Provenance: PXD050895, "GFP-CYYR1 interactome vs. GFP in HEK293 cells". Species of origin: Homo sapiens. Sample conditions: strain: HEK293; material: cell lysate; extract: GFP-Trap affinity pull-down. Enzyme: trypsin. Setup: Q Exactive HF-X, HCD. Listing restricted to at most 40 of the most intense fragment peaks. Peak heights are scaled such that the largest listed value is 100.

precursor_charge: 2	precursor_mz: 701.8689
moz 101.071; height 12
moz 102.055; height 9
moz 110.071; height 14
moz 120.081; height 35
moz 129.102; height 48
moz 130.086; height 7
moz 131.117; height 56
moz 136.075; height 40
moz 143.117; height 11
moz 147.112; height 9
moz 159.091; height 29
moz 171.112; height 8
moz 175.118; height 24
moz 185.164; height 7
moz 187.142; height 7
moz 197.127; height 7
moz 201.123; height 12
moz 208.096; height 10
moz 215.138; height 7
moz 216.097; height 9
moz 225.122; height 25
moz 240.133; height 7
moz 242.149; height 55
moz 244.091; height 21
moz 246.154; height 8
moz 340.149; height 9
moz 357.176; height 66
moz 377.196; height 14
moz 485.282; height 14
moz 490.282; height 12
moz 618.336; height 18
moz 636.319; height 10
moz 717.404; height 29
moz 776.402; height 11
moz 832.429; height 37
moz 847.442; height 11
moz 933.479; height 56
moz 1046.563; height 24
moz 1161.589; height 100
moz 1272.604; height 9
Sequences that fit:
* LQDLTDVQIMAR	99%
Formula: C59H103N17O20S
Precursor error: -3.8 ppm
Share of listed intensity explained: 61%
Backbone bonds with an ion: 10 of 11
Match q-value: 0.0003
Precursor neutral mass: 1401.723 Da
Stretches of unproven order: L1-Q2
Peak labels:
* 175.118 = y1+
* 246.154 = y2+
* 377.196 = y3+
* 490.282 = y4+
* 618.336 = y5+
* 717.404 = y6+
* 832.429 = y7+
* 933.479 = y8+
* 1046.563 = y9+
* 1161.589 = y10+
* 242.149 = b2+
* 357.176 = b3+
* 636.319 = y11-H2O++
* 225.122 = b2-NH3+
* 340.149 = b3-NH3+
* 187.142 = int. LT-CO
* 197.127 = int. LT-H2O
* 215.138 = int. LT
* 216.097 = int. QD-CO
* 244.091 = int. QD
* 101.071 = imm Q